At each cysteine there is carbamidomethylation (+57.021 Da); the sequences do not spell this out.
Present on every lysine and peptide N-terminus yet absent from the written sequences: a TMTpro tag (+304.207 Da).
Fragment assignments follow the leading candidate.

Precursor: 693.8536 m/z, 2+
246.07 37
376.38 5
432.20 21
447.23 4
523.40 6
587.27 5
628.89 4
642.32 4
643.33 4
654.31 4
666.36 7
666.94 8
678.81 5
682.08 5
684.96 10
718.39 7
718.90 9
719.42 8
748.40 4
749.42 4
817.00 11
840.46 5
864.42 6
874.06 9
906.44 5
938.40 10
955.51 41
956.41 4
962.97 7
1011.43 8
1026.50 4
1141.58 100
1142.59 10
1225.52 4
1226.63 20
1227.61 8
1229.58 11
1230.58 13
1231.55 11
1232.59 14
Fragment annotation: y2 at 246.07; y4 at 432.20; y8 at 864.42; y9 at 1011.43; b1 at 376.38; b2 at 523.40; b3 at 654.31; b5 at 840.46; b6 at 955.51; b7 at 1026.50; b8 at 1141.58; p-H2O++ at 684.96; b6 13C at 956.41; b8 13C at 1142.59
Peptide matches:
* AFMSVDADAR - near certain, 99%
Formula: C53[13C]7H96N14[15N]2O19S | Theoretical neutral mass: 1385.6934 Da | Mass error: -0.5 ppm | Source protein: UPF0182 protein KY5_5326 (KY5_5326, A0A291QFT9) | Residues: 768-777 | Organism: Streptomyces formicae | Observed mass: 1385.693 Da

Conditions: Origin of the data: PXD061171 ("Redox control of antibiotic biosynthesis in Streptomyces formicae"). The material is from Streptomyces formicae. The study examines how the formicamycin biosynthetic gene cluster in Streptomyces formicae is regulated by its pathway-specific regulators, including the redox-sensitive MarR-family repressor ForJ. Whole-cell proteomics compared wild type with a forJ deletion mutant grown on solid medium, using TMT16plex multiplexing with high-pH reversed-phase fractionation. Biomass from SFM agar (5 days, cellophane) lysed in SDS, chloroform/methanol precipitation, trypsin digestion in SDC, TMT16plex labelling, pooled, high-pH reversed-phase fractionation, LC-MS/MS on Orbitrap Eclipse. Recorded for this sample: material: whole-cell biomass; medium: SFM agar; time: 5 days growth. Cleaved with trypsin. Instrument and fragmentation method: Orbitrap Eclipse, CID. Fragment masses are of low resolution, good to about 0.5 m/z.